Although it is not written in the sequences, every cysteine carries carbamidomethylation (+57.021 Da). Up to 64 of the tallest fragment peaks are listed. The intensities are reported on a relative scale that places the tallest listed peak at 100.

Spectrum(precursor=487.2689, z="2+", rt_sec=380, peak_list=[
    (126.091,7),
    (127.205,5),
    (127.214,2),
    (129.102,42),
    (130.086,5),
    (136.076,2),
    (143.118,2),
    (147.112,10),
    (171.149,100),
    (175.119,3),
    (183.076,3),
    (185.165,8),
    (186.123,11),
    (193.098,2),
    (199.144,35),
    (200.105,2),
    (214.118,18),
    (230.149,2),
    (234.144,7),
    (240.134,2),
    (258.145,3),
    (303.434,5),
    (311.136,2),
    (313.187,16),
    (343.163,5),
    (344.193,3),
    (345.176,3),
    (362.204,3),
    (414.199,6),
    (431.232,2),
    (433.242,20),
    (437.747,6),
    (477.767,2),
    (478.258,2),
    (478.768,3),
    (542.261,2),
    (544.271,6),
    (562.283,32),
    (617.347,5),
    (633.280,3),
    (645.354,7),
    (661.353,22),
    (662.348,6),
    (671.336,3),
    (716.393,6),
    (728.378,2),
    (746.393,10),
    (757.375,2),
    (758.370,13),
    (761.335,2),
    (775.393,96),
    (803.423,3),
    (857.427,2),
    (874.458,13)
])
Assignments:
ion	m/z
y1 +K	147.112
y2 +S	234.144
y3 +Q	362.204
y4 +A	433.242
y5 +E	562.283
y6 +V	661.353
y7 +N	775.393
y8 +V	874.458
b2 +VV	199.144
b3 +N	313.187
y1-H2O	129.102
y1-NH3	130.086
y3-H2O	344.193
y3-NH3	345.176
y5-H2O	544.271
y7-H2O	757.375
y7-NH3	758.370
y8-NH3	857.427
a2	171.149
prec-H2O²⁺	478.258
int(VN-CO)	186.123
int(VN)	214.118
int(NVE)	343.163
int(NVEA)	414.199
Matches:
  VVNVEAQSK: 0.99
Modifications: none
Chemical formula: C41H72N12O15
Precursor mass error: -0.8 ppm
Explained intensity: 81%
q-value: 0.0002
Neutral mass: 972.523 Da
Residues whose order the peaks leave open: none

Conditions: For digestion, trypsin was used. How were the ions fragmented? By HCD.